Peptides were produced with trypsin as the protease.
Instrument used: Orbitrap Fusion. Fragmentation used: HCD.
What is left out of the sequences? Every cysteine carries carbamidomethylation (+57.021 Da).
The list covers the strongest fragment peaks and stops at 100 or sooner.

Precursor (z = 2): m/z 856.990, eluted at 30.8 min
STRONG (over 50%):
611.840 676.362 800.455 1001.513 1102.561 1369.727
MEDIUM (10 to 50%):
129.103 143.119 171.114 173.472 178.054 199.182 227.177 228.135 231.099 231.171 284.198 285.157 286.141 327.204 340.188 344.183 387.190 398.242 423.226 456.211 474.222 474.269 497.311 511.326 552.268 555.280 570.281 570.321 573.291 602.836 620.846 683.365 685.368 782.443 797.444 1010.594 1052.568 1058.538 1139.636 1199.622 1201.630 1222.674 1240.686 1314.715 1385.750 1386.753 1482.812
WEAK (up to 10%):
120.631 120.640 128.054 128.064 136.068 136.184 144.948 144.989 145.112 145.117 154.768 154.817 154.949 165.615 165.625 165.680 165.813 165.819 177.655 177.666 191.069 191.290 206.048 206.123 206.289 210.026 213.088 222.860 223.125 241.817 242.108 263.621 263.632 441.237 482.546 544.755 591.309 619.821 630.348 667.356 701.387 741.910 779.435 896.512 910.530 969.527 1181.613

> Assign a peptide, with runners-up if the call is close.
AVDTSVKVPLETELIV (prob. 0.99)

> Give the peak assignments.
  143.119 a2
  171.114 b2
  199.182 int LI-CO
  213.088 int ET-H2O
  227.177 int LI
  231.099 int ET
  231.171 y2
  286.141 b3
  340.188 int PLE
  344.183 int LET
  387.190 b4
  441.237 int PLET
  456.211 b5-H2O
  474.222 b5
  555.280 b6-H2O
  570.281 int PLETE
  570.321 b11 2+
  573.291 b6
  611.840 b12-H2O 2+
  620.846 b12 2+
  676.362 b13-H2O 2+
  683.365 int PLETEL
  685.368 b13 2+
  701.387 b7
  741.910 b14 2+
  782.443 b8-H2O
  800.455 b8
  1010.594 b10
  1139.636 b11
  1222.674 b12-H2O
  1240.686 b12
  1369.727 b13
  1482.812 b14